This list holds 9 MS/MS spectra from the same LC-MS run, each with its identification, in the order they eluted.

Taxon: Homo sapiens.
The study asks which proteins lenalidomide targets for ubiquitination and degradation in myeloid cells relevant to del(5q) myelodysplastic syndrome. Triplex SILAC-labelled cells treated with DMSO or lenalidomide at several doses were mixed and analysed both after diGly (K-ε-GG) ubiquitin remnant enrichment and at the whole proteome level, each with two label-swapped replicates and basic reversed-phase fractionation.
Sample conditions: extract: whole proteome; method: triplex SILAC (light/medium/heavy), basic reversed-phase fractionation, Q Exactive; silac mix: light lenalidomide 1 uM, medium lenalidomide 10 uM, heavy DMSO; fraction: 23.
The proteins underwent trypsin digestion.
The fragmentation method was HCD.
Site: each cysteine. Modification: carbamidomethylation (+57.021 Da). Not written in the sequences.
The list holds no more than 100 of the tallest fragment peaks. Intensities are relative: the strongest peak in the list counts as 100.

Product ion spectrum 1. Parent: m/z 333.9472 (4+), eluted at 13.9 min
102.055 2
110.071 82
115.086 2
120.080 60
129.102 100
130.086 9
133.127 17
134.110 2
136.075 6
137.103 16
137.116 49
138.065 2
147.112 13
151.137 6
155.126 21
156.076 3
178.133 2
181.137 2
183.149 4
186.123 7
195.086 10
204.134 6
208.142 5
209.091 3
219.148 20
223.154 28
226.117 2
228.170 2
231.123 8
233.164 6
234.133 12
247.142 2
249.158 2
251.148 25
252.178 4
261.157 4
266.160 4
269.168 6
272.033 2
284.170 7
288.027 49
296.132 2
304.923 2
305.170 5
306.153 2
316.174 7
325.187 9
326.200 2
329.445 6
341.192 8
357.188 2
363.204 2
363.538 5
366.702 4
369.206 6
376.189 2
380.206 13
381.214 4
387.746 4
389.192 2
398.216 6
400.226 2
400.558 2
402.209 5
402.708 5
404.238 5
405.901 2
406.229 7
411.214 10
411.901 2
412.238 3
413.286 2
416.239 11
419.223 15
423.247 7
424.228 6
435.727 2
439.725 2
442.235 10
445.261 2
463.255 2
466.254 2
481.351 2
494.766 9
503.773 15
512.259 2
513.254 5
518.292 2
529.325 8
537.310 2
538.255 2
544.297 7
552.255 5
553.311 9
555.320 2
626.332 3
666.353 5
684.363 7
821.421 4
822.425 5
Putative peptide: VKVGKHELTGHK
Match probability: 0.99
Molecular formula: C59H101N19O16; Calculated monoisotopic mass: 1331.7674 Da; Precursor error: -5.7 ppm; Intensity explained: 38%; Taxon: Homo sapiens
Fragment annotation: y1-18 = 129.102, imm(H) = 110.071, y9^2 = 503.773, y1 = 147.112, y4 = 442.235, y7^2 = 411.214, y10^2 = 553.311, y9-18^2 = 494.766, y1-17 = 130.086, y3 = 341.192, y10-18^2 = 544.297, y6 = 684.363, y2 = 284.170, y10^3 = 369.206, y4-18 = 424.228, prec-18^4 = 329.445, y7-18^2 13C = 402.708, y6-18 = 666.353, y7-18^2 = 402.209, b7-17^2 = 381.214, y2-18 = 266.160, y7 = 821.421, y11^3 13C = 412.238, imm(E) = 102.055, int(KVGK) = 413.286, y5-18 = 537.310, y8-18^2 = 466.254, b2 = 228.170, y5 = 555.320, int(TGH) = 296.132, y11^3 = 411.901

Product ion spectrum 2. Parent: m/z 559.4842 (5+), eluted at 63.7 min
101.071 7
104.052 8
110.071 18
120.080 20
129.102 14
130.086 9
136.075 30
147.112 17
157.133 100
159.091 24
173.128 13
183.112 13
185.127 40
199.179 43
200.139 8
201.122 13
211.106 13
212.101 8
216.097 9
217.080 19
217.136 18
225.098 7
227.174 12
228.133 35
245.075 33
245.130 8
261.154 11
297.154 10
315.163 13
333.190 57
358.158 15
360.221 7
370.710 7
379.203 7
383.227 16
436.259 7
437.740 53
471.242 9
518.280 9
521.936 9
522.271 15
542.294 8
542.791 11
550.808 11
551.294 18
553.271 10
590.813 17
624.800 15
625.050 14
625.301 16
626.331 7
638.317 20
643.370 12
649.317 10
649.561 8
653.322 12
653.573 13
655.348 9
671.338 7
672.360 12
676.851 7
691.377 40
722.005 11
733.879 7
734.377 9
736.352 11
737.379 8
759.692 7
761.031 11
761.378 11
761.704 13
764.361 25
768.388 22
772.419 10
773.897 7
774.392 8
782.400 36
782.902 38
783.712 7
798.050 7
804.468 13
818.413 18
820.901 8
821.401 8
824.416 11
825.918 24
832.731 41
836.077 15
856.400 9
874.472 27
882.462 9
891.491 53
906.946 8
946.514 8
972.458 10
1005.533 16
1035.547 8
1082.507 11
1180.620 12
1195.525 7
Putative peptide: LAISQSHLMTALGHTRPSISEDDWK
Match probability: 0.90
Molecular formula: C121H193N35O39S; Calculated monoisotopic mass: 2792.3916 Da; Precursor error: -2.5 ppm; Intensity explained: 27%; Taxon: Homo sapiens
Fragment annotation: a2 = 157.133, y2 = 333.190, y22^3 = 832.731, b2 = 185.127, y13^2 = 764.361, imm(W) = 159.091, imm(H) = 110.071, y1 = 147.112, y1-18 = 129.102, b19^3 = 672.360, y20^3 = 761.031, y17^2 = 972.458, y3-17^2 = 216.097, y1-17 = 130.086, y14^2 13C = 821.401, imm(M) = 104.052, y16^2 = 906.946, y14^2 = 820.901, imm(Q) = 101.071, int(ALGH) = 379.203

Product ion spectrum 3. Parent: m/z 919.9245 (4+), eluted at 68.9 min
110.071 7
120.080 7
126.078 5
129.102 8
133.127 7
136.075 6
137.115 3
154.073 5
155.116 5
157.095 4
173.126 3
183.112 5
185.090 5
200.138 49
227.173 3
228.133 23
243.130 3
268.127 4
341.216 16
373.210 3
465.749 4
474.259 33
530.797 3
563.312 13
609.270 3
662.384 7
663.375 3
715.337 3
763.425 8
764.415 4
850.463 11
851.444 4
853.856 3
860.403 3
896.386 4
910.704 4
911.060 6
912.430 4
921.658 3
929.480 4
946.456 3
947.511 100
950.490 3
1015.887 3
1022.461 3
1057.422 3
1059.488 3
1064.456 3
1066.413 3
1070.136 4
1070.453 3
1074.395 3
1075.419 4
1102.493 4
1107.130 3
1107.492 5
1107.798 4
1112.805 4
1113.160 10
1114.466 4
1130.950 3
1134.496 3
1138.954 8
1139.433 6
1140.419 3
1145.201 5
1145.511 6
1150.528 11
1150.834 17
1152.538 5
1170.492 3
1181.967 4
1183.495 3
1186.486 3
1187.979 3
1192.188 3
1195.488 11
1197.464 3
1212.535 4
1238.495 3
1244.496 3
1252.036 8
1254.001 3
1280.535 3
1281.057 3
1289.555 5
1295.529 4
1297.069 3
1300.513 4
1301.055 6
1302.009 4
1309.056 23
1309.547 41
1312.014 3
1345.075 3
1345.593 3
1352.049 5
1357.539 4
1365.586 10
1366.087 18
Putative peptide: NLLEENFEEHSMSPEREMGNENIPSTVSTISR
Match probability: 0.90
Molecular formula: C152H242N44O58S2; Calculated monoisotopic mass: 3675.6781 Da; Precursor error: -2.5 ppm; Intensity explained: 57%; Taxon: Homo sapiens
Fragment annotation: y9 = 947.511, a2 = 200.138, b22^2 13C = 1309.547, y9^2 = 474.259, b22^2 = 1309.056, b2 = 228.133, b23^2 13C = 1366.087, b3 = 341.216, y5 = 563.312, y8 = 850.463, y30^3 = 1150.528, b23^2 = 1365.586, y7 = 763.425, b21^2 = 1252.036, imm(H) = 110.071, y6 = 662.384, imm(F) = 120.080, int(SP) = 185.090, b22-17^2 = 1300.513, int(SP-28) = 157.095, y9-17^2 = 465.749, b7 = 860.403, int(LE) = 243.130, y7-18^2 = 373.210, y10^2 = 530.797, int(LL) = 227.173

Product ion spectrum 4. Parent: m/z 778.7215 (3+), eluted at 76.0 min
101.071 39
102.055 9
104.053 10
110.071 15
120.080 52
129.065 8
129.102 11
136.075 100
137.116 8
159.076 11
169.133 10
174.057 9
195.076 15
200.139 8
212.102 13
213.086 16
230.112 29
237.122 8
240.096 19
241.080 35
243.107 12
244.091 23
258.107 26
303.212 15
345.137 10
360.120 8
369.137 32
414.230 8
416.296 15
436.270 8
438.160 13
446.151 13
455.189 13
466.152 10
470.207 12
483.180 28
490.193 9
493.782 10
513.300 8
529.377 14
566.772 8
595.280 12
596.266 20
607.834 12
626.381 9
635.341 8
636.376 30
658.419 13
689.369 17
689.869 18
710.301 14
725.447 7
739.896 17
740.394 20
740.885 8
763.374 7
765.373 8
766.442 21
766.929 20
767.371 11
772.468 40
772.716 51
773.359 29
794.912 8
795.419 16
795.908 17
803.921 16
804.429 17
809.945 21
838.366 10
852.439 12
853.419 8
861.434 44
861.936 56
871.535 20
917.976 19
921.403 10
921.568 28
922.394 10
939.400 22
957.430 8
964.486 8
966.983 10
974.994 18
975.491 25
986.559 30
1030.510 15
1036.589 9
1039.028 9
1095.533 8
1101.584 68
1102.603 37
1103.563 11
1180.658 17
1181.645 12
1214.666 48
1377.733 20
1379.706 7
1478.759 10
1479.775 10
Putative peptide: QEQNLDQTYLDDVNEIIRK
Match probability: 0.99
Molecular formula: C99H160N28O37; Calculated monoisotopic mass: 2333.1499 Da; Precursor error: -3.1 ppm; Intensity explained: 61%; Taxon: Homo sapiens
Fragment annotation: imm(Y) = 136.075, y9 = 1101.584, y14^2 13C = 861.936, prec-18^3 = 772.716, y10 = 1214.666, y14^2 = 861.434, y6 = 772.468, a1 = 101.071, b2-17 = 241.080, b3-17 = 369.137, y8 = 986.559, a2 = 230.112, b4-17 = 483.180, b2 = 258.107, y16^2 13C = 975.491, int(DQ) = 244.091, b5-17 = 596.266, y7 = 871.535, y12^2 13C = 740.394, y11 = 1377.733, y15^2 = 917.976, b2-18 = 240.096, y16^2 = 974.994, y11^2 13C = 689.869, y12^2 = 739.896, y13^2 13C = 804.429, y11^2 = 689.369, y13^2 = 803.921, y17-17^2 = 1030.510, y3 = 416.296, y2 = 303.212, b6-18 = 710.301, y4 = 529.377, y5 = 658.419, y10^2 = 607.834, int(QN) = 243.107, y14-18^2 = 852.439, b5-18 = 595.280, y1-18 = 129.102, y8^2 = 493.782, b7-18 = 838.366, int(DQT) = 345.137, imm(E) = 102.055, y17^2 = 1039.028, y3-17^2 = 200.139, b8 = 957.430, y13-18^2 = 794.912, y7^2 = 436.270

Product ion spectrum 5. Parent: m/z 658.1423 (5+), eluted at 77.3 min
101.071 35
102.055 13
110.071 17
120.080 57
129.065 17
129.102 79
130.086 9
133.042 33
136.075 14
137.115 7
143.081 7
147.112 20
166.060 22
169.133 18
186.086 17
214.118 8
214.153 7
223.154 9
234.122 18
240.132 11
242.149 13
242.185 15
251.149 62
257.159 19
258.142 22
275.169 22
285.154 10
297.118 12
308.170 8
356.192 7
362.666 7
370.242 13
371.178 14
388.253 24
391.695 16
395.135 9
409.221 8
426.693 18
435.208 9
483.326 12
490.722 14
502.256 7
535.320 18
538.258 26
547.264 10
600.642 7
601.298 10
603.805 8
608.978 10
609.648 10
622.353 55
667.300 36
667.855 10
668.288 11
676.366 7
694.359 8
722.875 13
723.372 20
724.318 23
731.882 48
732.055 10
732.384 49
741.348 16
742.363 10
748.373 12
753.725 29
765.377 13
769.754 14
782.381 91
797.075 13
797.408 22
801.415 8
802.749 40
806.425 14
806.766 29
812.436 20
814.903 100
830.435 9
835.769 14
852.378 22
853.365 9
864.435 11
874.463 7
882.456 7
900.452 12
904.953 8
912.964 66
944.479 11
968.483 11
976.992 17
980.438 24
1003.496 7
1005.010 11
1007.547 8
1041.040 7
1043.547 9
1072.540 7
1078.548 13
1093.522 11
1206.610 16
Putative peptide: IHGTEEGQQILKQPVSERLDFVCSFLQK
Match probability: 0.99
Molecular formula: C145H232N40O45S; Calculated monoisotopic mass: 3285.6816 Da; Precursor error: -2.0 ppm; Intensity explained: 75%; Taxon: Homo sapiens
Fragment annotation: y13^2 = 814.903, y6 = 782.381, y1-18 = 129.102, y15^2 = 912.964, b2 = 251.149, imm(F) = 120.080, y5 = 622.353, b13^2 13C = 732.384, b13^2 = 731.882, b21^3 = 802.749, b6 = 667.300, imm(Q) = 101.071, imm(C(cam)) = 133.042, b20^3 = 753.725, b5 = 538.258, y3 = 388.253, b9 = 980.438, b7 = 724.318, b8 = 852.378, y2-17 = 258.142, y2 = 275.169, y20^3 = 812.436, y1 = 147.112, b13-17^2 = 723.372, y2-18 = 257.159, b8^2 = 426.693, y4 = 535.320, imm(H) = 110.071, int(GQ) = 186.086, y16^2 = 976.992, b11 = 1206.610, y6^2 = 391.695, int(LK) = 242.185, b9^2 = 490.722, y19^3 = 769.754, b22^3 = 835.769, b13-18^2 = 722.875, imm(E) = 102.055, int(QI) = 242.149, y3-18 = 370.242, int(QILK) = 483.326, b10 = 1093.522, y14^2 = 864.435, y16-17^2 = 968.483, y18^3 = 732.055, y15^3 = 608.978, b12^2 = 667.855, b10^2 = 547.264, int(CSF) = 395.135, a2 = 223.154, y1-17 = 130.086, b4 = 409.221, b3 = 308.170, y17^3 = 694.359, b11^2 = 603.805, y17^2 = 1041.040, int(QI-28) = 214.153, b7^2 = 362.666

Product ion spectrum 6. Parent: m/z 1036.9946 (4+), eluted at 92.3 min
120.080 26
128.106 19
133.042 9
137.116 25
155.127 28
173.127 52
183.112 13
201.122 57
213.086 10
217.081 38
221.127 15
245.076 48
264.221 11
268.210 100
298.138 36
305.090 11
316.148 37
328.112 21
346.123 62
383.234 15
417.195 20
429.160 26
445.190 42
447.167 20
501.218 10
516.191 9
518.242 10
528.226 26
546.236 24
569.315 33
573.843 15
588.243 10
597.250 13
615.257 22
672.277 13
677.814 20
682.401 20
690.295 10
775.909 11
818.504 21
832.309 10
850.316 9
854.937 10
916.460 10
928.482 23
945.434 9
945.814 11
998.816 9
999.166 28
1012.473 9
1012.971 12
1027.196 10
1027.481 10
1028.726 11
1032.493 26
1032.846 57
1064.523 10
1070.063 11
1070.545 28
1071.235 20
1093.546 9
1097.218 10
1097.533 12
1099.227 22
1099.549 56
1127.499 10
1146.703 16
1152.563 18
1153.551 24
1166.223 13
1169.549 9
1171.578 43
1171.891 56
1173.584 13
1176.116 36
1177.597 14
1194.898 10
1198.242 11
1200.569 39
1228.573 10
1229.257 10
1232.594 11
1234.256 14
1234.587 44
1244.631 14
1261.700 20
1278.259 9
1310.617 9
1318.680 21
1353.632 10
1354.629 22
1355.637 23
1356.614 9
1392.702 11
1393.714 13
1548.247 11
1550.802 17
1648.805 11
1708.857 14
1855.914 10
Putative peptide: VTDETSGCSLTCAQFHPDGLIFGTGTM(ox)DSQIKIWDLK
Match probability: 0.90
Molecular formula: C179H278N46O61S3; Calculated monoisotopic mass: 4143.9228 Da; Precursor error: +6.4 ppm; Intensity explained: 44%; Taxon: Homo sapiens
Fragment annotation: int(TDE) = 346.123, b2 = 201.122, a2 = 173.127, y33^3 13C = 1234.587, y31^3 = 1171.578, b4 = 445.190, y32^3 = 1200.569, b3 = 316.148, b3-18 = 298.138, y21^2 = 1176.116, imm(F) = 120.080, y27^3 = 1032.493, b5-18 = 528.226, b5 = 546.236, y16^2 = 928.482, y29^3 = 1099.227, b6-18 = 615.257, int(TDE-18) = 328.112, a4 = 417.195, y30^3 = 1152.563, y13 = 1550.802, y33^3 = 1234.256, y22^2 = 1244.631, y15 = 1708.857, b2-18 = 183.112, y11 13C = 1393.714, b7-18 = 672.277, y27^2 = 1548.247, y13^2 = 775.909, y19^2 = 1070.063, int(SGC) = 305.090, y11 = 1392.702, a5 = 518.242, b7 = 690.295, y16 = 1855.914, y15^2 = 854.937, b8-18 = 832.309, y26^3 = 998.816, b8 = 850.316, imm(C(cam)) = 133.042

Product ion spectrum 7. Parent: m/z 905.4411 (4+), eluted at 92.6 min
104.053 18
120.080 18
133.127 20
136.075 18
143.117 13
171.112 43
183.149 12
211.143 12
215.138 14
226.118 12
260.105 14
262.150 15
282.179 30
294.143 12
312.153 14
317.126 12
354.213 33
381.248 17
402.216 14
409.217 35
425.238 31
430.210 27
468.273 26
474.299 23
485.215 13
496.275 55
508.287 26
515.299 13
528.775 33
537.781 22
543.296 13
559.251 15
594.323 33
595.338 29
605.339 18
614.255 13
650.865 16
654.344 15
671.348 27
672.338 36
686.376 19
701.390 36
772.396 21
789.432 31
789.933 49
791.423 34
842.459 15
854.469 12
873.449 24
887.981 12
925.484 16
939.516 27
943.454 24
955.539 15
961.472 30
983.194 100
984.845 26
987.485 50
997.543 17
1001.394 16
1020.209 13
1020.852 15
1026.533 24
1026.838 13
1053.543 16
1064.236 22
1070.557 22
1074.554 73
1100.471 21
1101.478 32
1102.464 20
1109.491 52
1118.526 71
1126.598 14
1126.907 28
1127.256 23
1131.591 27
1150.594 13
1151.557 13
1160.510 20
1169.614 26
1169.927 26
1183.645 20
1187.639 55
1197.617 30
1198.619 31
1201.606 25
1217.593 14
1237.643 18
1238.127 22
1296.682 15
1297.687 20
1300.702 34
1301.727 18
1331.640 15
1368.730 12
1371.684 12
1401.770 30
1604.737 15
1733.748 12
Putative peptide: RLSFTPDGSLLLTPAGCVESGENVMNTTYVFSR
Match probability: 0.99
Molecular formula: C157H248N42O52S2; Calculated monoisotopic mass: 3617.7494 Da; Precursor error: -3.9 ppm; Intensity explained: 35%; Taxon: Homo sapiens
Fragment annotation: b10 = 1074.554, y9 = 1118.526, b11 = 1187.639, y20^2 = 1109.491, y8 = 987.485, b13^2 = 701.390, y3 = 409.217, b10-18^2 = 528.775, b11^2 = 594.323, b13 = 1401.770, b9 = 961.472, y5 = 671.348, y4 = 508.287, b9-18 = 943.454, y7 = 873.449, b10^2 = 537.781, y6 = 772.396, imm(F) = 120.080, b5 = 605.339, imm(M) = 104.053, imm(Y) = 136.075, b12^2 = 650.865, y14 = 1604.737, y2 = 262.150, y11 = 1331.640, y10 = 1217.593, int(PAGCV) = 485.215, int(PAGCVE) = 614.255, int(PAG) = 226.118, int(GCV) = 317.126

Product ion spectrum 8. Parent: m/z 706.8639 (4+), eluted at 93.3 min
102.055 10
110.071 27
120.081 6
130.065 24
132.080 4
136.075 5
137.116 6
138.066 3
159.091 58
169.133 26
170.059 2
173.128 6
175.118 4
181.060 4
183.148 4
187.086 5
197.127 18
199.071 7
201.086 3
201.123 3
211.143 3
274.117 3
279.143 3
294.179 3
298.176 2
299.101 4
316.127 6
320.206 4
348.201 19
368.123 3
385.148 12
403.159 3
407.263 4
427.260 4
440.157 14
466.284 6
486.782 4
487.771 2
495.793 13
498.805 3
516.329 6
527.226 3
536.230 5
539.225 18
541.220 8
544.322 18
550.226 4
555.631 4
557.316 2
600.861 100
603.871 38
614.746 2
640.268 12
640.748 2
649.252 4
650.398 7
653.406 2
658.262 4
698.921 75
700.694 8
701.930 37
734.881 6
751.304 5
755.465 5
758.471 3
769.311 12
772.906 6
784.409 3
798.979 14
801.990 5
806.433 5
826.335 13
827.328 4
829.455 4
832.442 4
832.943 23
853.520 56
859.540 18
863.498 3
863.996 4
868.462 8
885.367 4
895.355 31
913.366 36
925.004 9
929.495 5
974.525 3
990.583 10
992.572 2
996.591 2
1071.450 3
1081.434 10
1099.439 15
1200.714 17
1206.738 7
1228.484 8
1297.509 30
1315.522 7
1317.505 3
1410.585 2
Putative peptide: (ac)-MEHVTEGSWESLPVPLHPQVLGALR
Match probability: 0.99
Molecular formula: C127H198N34O37S; Calculated monoisotopic mass: 2823.4378 Da; Precursor error: -4.0 ppm; Intensity explained: 71%; Taxon: Homo sapiens
Fragment annotation: y11^2 = 600.861, y13^2 = 698.921, imm(W) = 159.091, y8 = 853.520, b8 = 913.366, b8-18 = 895.355, b11-18 = 1297.509, imm(H) = 110.071, int(PV-28) = 169.133, int(PLH) = 348.201, int(PV) = 197.127, int(PVPLH) = 544.322, b4 = 539.225, y11 = 1200.714, b9 = 1099.439, y15^2 = 798.979, b3 = 440.157, y9^2 = 495.793, b7 = 826.335, b5 = 640.268, b6 = 769.311, int(SWE-18) = 385.148, b9-18 = 1081.434, y9 = 990.583, imm(E) = 102.055, b9-18^2 = 541.220, b10 = 1228.484, b11 = 1315.522, y12^2 = 650.398, int(WE) = 316.127, y13^3 = 466.284, int(VT-28) = 173.128, b6-18 = 751.304, y14^2 = 755.465, a8 = 885.367, y1 = 175.118, b11^2 = 658.262, b9^2 = 550.226, y8^2 = 427.260, int(LPVP) = 407.263, int(LP-28) = 183.148, y16^2 13C = 863.996, b11-18^2 = 649.252, int(PVP) = 294.179, int(LP) = 211.143, y16^2 = 863.498, int(SW) = 274.117, int(SWE) = 403.159, a9 = 1071.450, int(VT) = 201.123, b12-18 = 1410.585, b10^2 = 614.746, int(SLP) = 298.176

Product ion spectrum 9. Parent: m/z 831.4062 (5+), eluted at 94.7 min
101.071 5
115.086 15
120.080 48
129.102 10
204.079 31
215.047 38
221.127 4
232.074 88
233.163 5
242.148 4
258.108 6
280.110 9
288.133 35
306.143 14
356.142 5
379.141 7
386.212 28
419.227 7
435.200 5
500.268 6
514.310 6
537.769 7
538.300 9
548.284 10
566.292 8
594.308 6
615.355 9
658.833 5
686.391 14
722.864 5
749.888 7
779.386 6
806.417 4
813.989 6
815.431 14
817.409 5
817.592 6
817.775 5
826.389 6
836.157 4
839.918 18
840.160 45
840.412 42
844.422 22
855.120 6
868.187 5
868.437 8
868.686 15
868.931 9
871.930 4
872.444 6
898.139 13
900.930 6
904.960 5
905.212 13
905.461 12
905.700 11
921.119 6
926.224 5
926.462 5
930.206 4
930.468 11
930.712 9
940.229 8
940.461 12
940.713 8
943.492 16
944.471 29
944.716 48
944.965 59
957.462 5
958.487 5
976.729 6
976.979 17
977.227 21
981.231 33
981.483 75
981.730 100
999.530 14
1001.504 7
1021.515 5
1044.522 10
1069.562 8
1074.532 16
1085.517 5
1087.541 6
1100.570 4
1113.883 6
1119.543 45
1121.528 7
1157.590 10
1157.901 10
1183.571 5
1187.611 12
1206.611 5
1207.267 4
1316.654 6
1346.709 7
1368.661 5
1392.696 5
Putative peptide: ACFGTFLPEEKLNDFRDEQIGQLQELMQEATKPNR
Match probability: 0.99
Molecular formula: C180H282N50O59S2; Calculated monoisotopic mass: 4152.0045 Da; Precursor error: -2.4 ppm; Intensity explained: 33%; Taxon: Homo sapiens
Fragment annotation: b2 = 232.074, imm(F) = 120.080, y28^3 = 1119.543, int(FGT-18) = 288.133, a2 = 204.079, y3 = 386.212, y21^3 = 844.422, y9 = 1074.532, y8 = 943.492, y7 = 815.431, y6 = 686.391, int(FGT) = 306.143, y10 = 1187.611, y5 = 615.355, y9^2 = 537.769, int(GTFL) = 419.227, b3 = 379.141, y11 = 1316.654, y10^2 = 594.308, int(EEKL) = 500.268, y4 = 514.310, y12^2 = 722.864, imm(Q) = 101.071, y8-17 = 926.462, int(PEE) = 356.142, y11^2 = 658.833, y15^2 = 871.930